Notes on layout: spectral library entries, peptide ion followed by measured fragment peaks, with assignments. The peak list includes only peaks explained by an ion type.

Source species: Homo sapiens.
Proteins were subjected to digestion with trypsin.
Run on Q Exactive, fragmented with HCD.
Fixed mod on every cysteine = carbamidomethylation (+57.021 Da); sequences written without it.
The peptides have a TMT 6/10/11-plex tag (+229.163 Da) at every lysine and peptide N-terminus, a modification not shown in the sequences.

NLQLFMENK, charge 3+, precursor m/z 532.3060
120.0810 Th / 60 [F immonium]; 230.1701 Th / 50 [cleaved tag];
316.2178 Th / 3 [a1]; 344.2131 Th / 31 [b1];
376.2755 Th / 29 [y1]; 429.3020 Th / 10 [a2];
457.2969 Th / 35 [b2]; 473.2918 Th / 8 [y2-NH3];
490.3186 Th / 35 [y2]; 557.3582 Th / 11 [a3];
585.3548 Th / 100 [b3]; 601.3507 Th / 7 [y3-H2O];
602.3332 Th / 4 [y3-NH3]; 619.3607 Th / 32 [y3];
670.4435 Th / 11 [a4]; 698.4396 Th / 50 [b4];
750.4020 Th / 21 [y4]; 817.5119 Th / 5 [a5];
845.5084 Th / 13 [b5]; 897.4698 Th / 4 [y5]
P(correct): 99%

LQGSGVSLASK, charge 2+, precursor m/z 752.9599
230.1699 Th / 100 [cleaved tag]; 315.2582 Th / 19 [a1];
343.2542 Th / 24 [b1]; 376.2750 Th / 38 [y1];
463.3075 Th / 36 [y2]; 471.3128 Th / 15 [b2];
534.3447 Th / 26 [y3]; 587.3702 Th / 4 [a4];
615.3659 Th / 7 [b4]; 672.3867 Th / 8 [b5];
734.4595 Th / 16 [y5]; 858.4922 Th / 13 [b7];
890.5515 Th / 6 [y7]; 971.5695 Th / 5 [b8];
1034.5964 Th / 4 [y9]; 1042.6121 Th / 7 [b9];
1145.6376 Th / 4 [y10-NH3]
P(correct): 99%